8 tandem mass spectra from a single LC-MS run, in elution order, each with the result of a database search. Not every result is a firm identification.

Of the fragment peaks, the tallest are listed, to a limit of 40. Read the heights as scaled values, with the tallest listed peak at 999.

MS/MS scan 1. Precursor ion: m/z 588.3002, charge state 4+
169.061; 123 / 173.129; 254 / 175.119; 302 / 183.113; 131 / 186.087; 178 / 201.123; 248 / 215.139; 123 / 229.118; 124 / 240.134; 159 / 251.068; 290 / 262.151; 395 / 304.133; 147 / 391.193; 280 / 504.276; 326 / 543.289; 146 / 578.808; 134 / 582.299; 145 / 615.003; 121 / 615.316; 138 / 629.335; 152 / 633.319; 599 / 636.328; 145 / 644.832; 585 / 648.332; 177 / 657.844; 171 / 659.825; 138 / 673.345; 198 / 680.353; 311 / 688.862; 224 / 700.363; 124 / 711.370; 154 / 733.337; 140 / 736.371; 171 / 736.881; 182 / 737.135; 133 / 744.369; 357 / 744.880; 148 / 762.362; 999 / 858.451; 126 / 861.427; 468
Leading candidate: VKLQKEM[Oxidation]ETANAQVEELESR selected as M+2 [fairly confident, 90%]
Modified residues: oxidation on M7
Bond coverage: 9 of 19
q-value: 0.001
Observed mass: 2349.172 Da (M+2 peak)
Assignments:
169.061; 123 (unassigned) / 173.129; 254 (unassigned) / 175.119; 302 (y1) / 183.113; 131 (unassigned) / 186.087; 178 (internal-AN) / 201.123; 248 (internal-VE-CO) / 215.139; 123 (unassigned) / 229.118; 124 (internal-VE) / 240.134; 159 (unassigned) / 251.068; 290 (unassigned) / 262.151; 395 (y2) / 304.133; 147 (unassigned) / 391.193; 280 (y3) / 504.276; 326 (y4) / 543.289; 146 (b9-H2O++) / 578.808; 134 (b10-H2O++) / 582.299; 145 (unassigned) / 615.003; 121 (unassigned) / 615.316; 138 (y5-H2O) / 629.335; 152 (unassigned) / 633.319; 599 (y5) / 636.328; 145 (b11-NH3++) / 644.832; 585 (b11++) / 648.332; 177 (unassigned) / 657.844; 171 (unassigned) / 659.825; 138 (unassigned) / 673.345; 198 (unassigned) / 680.353; 311 (b12++) / 688.862; 224 (unassigned) / 700.363; 124 (unassigned) / 711.370; 154 (unassigned) / 733.337; 140 (unassigned) / 736.371; 171 (unassigned) / 736.881; 182 (unassigned) / 737.135; 133 (unassigned) / 744.369; 357 (b13++) / 744.880; 148 (unassigned) / 762.362; 999 (y6) / 858.451; 126 (unassigned) / 861.427; 468 (y7)

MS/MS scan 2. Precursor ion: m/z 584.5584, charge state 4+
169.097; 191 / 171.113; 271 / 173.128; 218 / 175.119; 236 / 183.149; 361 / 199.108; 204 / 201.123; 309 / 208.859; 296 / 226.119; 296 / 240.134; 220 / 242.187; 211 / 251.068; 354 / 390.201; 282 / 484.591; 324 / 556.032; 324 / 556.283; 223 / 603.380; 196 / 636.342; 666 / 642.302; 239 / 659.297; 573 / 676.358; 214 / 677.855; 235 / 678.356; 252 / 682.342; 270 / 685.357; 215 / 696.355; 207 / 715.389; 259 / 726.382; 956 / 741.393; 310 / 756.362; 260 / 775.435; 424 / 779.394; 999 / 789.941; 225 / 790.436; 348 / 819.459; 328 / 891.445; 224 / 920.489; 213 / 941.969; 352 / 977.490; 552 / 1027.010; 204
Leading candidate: KGGESEAPPPIPAYTVDKPQPR selected as M+1 [tentative, 40%]
Observed mass: 2334.204 Da (M+1 peak)
Assignments:
169.097; 191 (b2-NH3) / 171.113; 271 (unassigned) / 173.128; 218 (unassigned) / 175.119; 236 (y1) / 183.149; 361 (unassigned) / 199.108; 204 (unassigned) / 201.123; 309 (unassigned) / 208.859; 296 (unassigned) / 226.119; 296 (b3-NH3) / 240.134; 220 (unassigned) / 242.187; 211 (unassigned) / 251.068; 354 (unassigned) / 390.201; 282 (unassigned) / 484.591; 324 (unassigned) / 556.032; 324 (unassigned) / 556.283; 223 (unassigned) / 603.380; 196 (unassigned) / 636.342; 666 (y11++) / 642.302; 239 (unassigned) / 659.297; 573 (b7) / 676.358; 214 (unassigned) / 677.855; 235 (unassigned) / 678.356; 252 (unassigned) / 682.342; 270 (unassigned) / 685.357; 215 (unassigned) / 696.355; 207 (unassigned) / 715.389; 259 (unassigned) / 726.382; 956 (unassigned) / 741.393; 310 (unassigned) / 756.362; 260 (b8) / 775.435; 424 (unassigned) / 779.394; 999 (unassigned) / 789.941; 225 (y14++) / 790.436; 348 (y14++ M+1) / 819.459; 328 (unassigned) / 891.445; 224 (unassigned) / 920.489; 213 (unassigned) / 941.969; 352 (unassigned) / 977.490; 552 (unassigned) / 1027.010; 204 (unassigned)

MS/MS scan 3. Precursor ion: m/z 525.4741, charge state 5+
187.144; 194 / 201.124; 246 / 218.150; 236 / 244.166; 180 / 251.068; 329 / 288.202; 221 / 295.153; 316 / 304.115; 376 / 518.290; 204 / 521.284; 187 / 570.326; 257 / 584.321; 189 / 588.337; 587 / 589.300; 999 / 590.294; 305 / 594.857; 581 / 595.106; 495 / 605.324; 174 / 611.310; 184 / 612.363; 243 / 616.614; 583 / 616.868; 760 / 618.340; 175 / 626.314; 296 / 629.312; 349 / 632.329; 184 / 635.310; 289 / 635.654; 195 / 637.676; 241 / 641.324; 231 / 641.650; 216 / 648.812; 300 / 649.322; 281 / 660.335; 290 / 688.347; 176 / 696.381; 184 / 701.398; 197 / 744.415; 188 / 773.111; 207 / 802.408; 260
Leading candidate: KGPEEFKVDEHPKPDSTIEQLAK selected as M+1 [tentative, 45%]
Observed mass: 2622.334 Da (M+1 peak)
Assignments:
187.144; 194 (unassigned) / 201.124; 246 (y2-NH3) / 218.150; 236 (y2) / 244.166; 180 (unassigned) / 251.068; 329 (unassigned) / 288.202; 221 (unassigned) / 295.153; 316 (unassigned) / 304.115; 376 (unassigned) / 518.290; 204 (unassigned) / 521.284; 187 (unassigned) / 570.326; 257 (y5-H2O) / 584.321; 189 (unassigned) / 588.337; 587 (y5) / 589.300; 999 (unassigned) / 590.294; 305 (unassigned) / 594.857; 581 (unassigned) / 595.106; 495 (unassigned) / 605.324; 174 (unassigned) / 611.310; 184 (unassigned) / 612.363; 243 (unassigned) / 616.614; 583 (unassigned) / 616.868; 760 (unassigned) / 618.340; 175 (unassigned) / 626.314; 296 (unassigned) / 629.312; 349 (unassigned) / 632.329; 184 (unassigned) / 635.310; 289 (unassigned) / 635.654; 195 (unassigned) / 637.676; 241 (unassigned) / 641.324; 231 (b17+++) / 641.650; 216 (unassigned) / 648.812; 300 (b11++) / 649.322; 281 (unassigned) / 660.335; 290 (unassigned) / 688.347; 176 (b12-H2O++) / 696.381; 184 (unassigned) / 701.398; 197 (unassigned) / 744.415; 188 (unassigned) / 773.111; 207 (unassigned) / 802.408; 260 (b21+++)

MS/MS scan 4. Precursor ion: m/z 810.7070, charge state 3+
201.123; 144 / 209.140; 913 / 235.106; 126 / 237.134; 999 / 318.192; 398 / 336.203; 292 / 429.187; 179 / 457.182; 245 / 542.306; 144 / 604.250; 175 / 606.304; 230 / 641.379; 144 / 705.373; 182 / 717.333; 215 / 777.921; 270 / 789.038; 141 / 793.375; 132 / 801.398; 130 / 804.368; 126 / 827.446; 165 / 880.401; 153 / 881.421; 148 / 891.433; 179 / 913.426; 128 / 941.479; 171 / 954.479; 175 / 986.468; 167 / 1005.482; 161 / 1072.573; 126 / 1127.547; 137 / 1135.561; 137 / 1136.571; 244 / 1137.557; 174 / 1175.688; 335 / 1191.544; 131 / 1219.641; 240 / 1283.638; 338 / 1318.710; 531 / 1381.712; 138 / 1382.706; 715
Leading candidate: DFGHFLYNKDGENGEVQVM[Oxidation]GR selected as M+2 [fairly confident, 90%]
Modified residues: oxidation on M19
Bond coverage: 9 of 20
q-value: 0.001
Observed mass: 2429.099 Da (M+2 peak)
Assignments:
201.123; 144 (unassigned) / 209.140; 913 (unassigned) / 235.106; 126 (a2) / 237.134; 999 (unassigned) / 318.192; 398 (unassigned) / 336.203; 292 (unassigned) / 429.187; 179 (a4) / 457.182; 245 (b4) / 542.306; 144 (y5-CH4SO) / 604.250; 175 (b5) / 606.304; 230 (y5) / 641.379; 144 (y6-CH4SO) / 705.373; 182 (y6) / 717.333; 215 (b6) / 777.921; 270 (unassigned) / 789.038; 141 (unassigned) / 793.375; 132 (unassigned) / 801.398; 130 (unassigned) / 804.368; 126 (precursor-NH3+++) / 827.446; 165 (unassigned) / 880.401; 153 (b7) / 881.421; 148 (unassigned) / 891.433; 179 (y8) / 913.426; 128 (unassigned) / 941.479; 171 (y9-CH4SO) / 954.479; 175 (unassigned) / 986.468; 167 (y17++) / 1005.482; 161 (y9) / 1072.573; 126 (unassigned) / 1127.547; 137 (y11-CH4SO) / 1135.561; 137 (unassigned) / 1136.571; 244 (unassigned) / 1137.557; 174 (unassigned) / 1175.688; 335 (unassigned) / 1191.544; 131 (y11) / 1219.641; 240 (unassigned) / 1283.638; 338 (unassigned) / 1318.710; 531 (unassigned) / 1381.712; 138 (unassigned) / 1382.706; 715 (unassigned)

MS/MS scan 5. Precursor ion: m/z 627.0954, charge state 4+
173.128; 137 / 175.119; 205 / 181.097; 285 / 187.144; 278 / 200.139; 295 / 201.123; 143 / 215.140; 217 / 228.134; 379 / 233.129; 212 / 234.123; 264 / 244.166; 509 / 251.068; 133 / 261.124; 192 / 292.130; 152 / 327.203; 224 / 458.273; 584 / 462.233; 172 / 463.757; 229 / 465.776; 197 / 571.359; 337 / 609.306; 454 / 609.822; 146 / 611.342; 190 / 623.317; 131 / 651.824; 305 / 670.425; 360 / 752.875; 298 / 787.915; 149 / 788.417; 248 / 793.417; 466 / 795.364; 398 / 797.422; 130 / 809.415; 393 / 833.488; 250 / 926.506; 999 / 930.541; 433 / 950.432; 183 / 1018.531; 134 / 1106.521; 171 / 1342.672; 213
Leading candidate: KINLGVGAYRDDSGKPYVLPSVR selected as M+1 [fairly confident, 85%]
Modified residues: none
Bond coverage: 7 of 22
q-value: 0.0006
Observed mass: 2504.352 Da (M+1 peak)
Assignments:
173.128; 137 (unassigned) / 175.119; 205 (y1) / 181.097; 285 (unassigned) / 187.144; 278 (unassigned) / 200.139; 295 (unassigned) / 201.123; 143 (unassigned) / 215.140; 217 (unassigned) / 228.134; 379 (internal-VGA) / 233.129; 212 (unassigned) / 234.123; 264 (unassigned) / 244.166; 509 (unassigned) / 251.068; 133 (unassigned) / 261.124; 192 (unassigned) / 292.130; 152 (internal-GAY) / 327.203; 224 (y6-NH3++) / 458.273; 584 (y4) / 462.233; 172 (unassigned) / 463.757; 229 (unassigned) / 465.776; 197 (y8++) / 571.359; 337 (y5) / 609.306; 454 (unassigned) / 609.822; 146 (unassigned) / 611.342; 190 (unassigned) / 623.317; 131 (unassigned) / 651.824; 305 (unassigned) / 670.425; 360 (y6) / 752.875; 298 (unassigned) / 787.915; 149 (b15++) / 788.417; 248 (b15++ M+1) / 793.417; 466 (unassigned) / 795.364; 398 (unassigned) / 797.422; 130 (unassigned) / 809.415; 393 (unassigned) / 833.488; 250 (y7) / 926.506; 999 (unassigned) / 930.541; 433 (y8) / 950.432; 183 (unassigned) / 1018.531; 134 (y19++) / 1106.521; 171 (unassigned) / 1342.672; 213 (unassigned)

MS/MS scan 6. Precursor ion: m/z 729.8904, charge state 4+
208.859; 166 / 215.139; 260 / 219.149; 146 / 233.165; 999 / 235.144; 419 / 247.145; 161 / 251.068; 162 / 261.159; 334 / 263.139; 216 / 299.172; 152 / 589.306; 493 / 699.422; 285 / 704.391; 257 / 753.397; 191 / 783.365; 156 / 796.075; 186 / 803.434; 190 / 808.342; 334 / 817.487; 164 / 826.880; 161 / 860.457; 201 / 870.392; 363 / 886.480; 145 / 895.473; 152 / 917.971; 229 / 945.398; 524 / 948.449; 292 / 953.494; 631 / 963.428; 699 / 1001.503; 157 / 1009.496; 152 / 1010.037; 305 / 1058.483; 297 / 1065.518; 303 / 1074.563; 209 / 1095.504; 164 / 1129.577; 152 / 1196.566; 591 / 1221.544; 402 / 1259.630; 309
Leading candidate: TIQGLQQQIADTEHAHAQKLVELTSR selected as M+1 [fairly confident, 85%]
Modified residues: none
Bond coverage: 7 of 25
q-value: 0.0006
Observed mass: 2915.532 Da (M+1 peak)
Assignments:
208.859; 166 (unassigned) / 215.139; 260 (b2) / 219.149; 146 (unassigned) / 233.165; 999 (unassigned) / 235.144; 419 (unassigned) / 247.145; 161 (unassigned) / 251.068; 162 (unassigned) / 261.159; 334 (unassigned) / 263.139; 216 (unassigned) / 299.172; 152 (internal-IQG) / 589.306; 493 (unassigned) / 699.422; 285 (unassigned) / 704.391; 257 (y6) / 753.397; 191 (unassigned) / 783.365; 156 (unassigned) / 796.075; 186 (unassigned) / 803.434; 190 (unassigned) / 808.342; 334 (unassigned) / 817.487; 164 (y7) / 826.880; 161 (unassigned) / 860.457; 201 (y15++) / 870.392; 363 (unassigned) / 886.480; 145 (unassigned) / 895.473; 152 (unassigned) / 917.971; 229 (y16++) / 945.398; 524 (unassigned) / 948.449; 292 (unassigned) / 953.494; 631 (y17++) / 963.428; 699 (unassigned) / 1001.503; 157 (y18-NH3++) / 1009.496; 152 (unassigned) / 1010.037; 305 (y18++) / 1058.483; 297 (unassigned) / 1065.518; 303 (unassigned) / 1074.563; 209 (unassigned) / 1095.504; 164 (unassigned) / 1129.577; 152 (y20-NH3++) / 1196.566; 591 (unassigned) / 1221.544; 402 (unassigned) / 1259.630; 309 (unassigned)

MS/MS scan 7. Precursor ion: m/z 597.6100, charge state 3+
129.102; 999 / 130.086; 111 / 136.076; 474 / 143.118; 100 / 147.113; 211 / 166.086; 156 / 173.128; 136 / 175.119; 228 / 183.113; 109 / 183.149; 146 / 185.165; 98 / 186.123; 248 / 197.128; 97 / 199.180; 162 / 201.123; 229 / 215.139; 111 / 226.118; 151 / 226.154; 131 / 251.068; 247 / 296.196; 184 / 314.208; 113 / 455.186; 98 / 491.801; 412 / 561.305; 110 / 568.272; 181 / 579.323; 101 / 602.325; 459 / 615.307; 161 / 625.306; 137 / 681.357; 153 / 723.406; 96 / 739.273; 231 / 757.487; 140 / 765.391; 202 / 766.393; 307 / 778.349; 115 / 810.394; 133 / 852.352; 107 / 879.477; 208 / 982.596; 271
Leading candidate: SETHLIEQLDNMCEK selected as M+1 [fairly confident, 90%]
Observed mass: 1789.808 Da (M+1 peak)
Assignments:
129.102; 999 (y1-H2O) / 130.086; 111 (y1-NH3) / 136.076; 474 (unassigned) / 143.118; 100 (unassigned) / 147.113; 211 (y1) / 166.086; 156 (unassigned) / 173.128; 136 (unassigned) / 175.119; 228 (unassigned) / 183.113; 109 (unassigned) / 183.149; 146 (unassigned) / 185.165; 98 (unassigned) / 186.123; 248 (unassigned) / 197.128; 97 (unassigned) / 199.180; 162 (unassigned) / 201.123; 229 (unassigned) / 215.139; 111 (unassigned) / 226.118; 151 (unassigned) / 226.154; 131 (unassigned) / 251.068; 247 (unassigned) / 296.196; 184 (unassigned) / 314.208; 113 (unassigned) / 455.186; 98 (b4) / 491.801; 412 (unassigned) / 561.305; 110 (unassigned) / 568.272; 181 (b5) / 579.323; 101 (unassigned) / 602.325; 459 (unassigned) / 615.307; 161 (unassigned) / 625.306; 137 (unassigned) / 681.357; 153 (b6) / 723.406; 96 (unassigned) / 739.273; 231 (y6) / 757.487; 140 (unassigned) / 765.391; 202 (unassigned) / 766.393; 307 (unassigned) / 778.349; 115 (unassigned) / 810.394; 133 (b7) / 852.352; 107 (y7) / 879.477; 208 (unassigned) / 982.596; 271 (unassigned)

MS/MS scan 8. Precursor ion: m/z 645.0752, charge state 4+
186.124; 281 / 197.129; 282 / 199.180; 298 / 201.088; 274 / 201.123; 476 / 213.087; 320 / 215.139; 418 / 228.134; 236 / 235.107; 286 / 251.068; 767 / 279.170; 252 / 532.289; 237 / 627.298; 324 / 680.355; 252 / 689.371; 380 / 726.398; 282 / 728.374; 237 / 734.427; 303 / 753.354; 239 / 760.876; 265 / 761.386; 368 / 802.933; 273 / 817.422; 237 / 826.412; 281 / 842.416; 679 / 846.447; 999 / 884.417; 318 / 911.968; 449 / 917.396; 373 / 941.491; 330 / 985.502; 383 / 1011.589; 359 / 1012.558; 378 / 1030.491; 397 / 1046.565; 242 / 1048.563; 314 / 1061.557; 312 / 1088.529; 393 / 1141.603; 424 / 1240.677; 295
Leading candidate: GKDFSAFM[Oxidation]AGGIHVEGTKYQFLR selected as M+2 [fairly confident, 90%]
Modified residues: oxidation on M8
Bond coverage: 9 of 22
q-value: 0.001
Observed mass: 2576.272 Da (M+2 peak)
Assignments:
186.124; 281 (b2) / 197.129; 282 (unassigned) / 199.180; 298 (unassigned) / 201.088; 274 (unassigned) / 201.123; 476 (unassigned) / 213.087; 320 (unassigned) / 215.139; 418 (unassigned) / 228.134; 236 (internal-GGI) / 235.107; 286 (unassigned) / 251.068; 767 (unassigned) / 279.170; 252 (unassigned) / 532.289; 237 (unassigned) / 627.298; 324 (unassigned) / 680.355; 252 (unassigned) / 689.371; 380 (y11++) / 726.398; 282 (y5) / 728.374; 237 (unassigned) / 734.427; 303 (unassigned) / 753.354; 239 (b7) / 760.876; 265 (unassigned) / 761.386; 368 (unassigned) / 802.933; 273 (y14++) / 817.422; 237 (unassigned) / 826.412; 281 (unassigned) / 842.416; 679 (unassigned) / 846.447; 999 (unassigned) / 884.417; 318 (unassigned) / 911.968; 449 (y16++) / 917.396; 373 (unassigned) / 941.491; 330 (unassigned) / 985.502; 383 (y17++) / 1011.589; 359 (unassigned) / 1012.558; 378 (y8) / 1030.491; 397 (unassigned) / 1046.565; 242 (unassigned) / 1048.563; 314 (unassigned) / 1061.557; 312 (unassigned) / 1088.529; 393 (unassigned) / 1141.603; 424 (y9) / 1240.677; 295 (y10)

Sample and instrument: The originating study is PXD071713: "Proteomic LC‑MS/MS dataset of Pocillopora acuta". Taxon: Pocillopora acuta. The study asks which coral proteins change at the onset of metamorphosis, from swimming planula to the metamorphosis-committed settler (stage 4). Pools of larvae from distinct brooding Pocillopora acuta parent colonies were sampled at both stages to consider maternal carry-over effects. Recorded for this sample: material: whole larvae (pool of 10); time: planula larva. Digestion was done with trypsin. The instrument in this experiment was Q Exactive HF; ions were fragmented by HCD.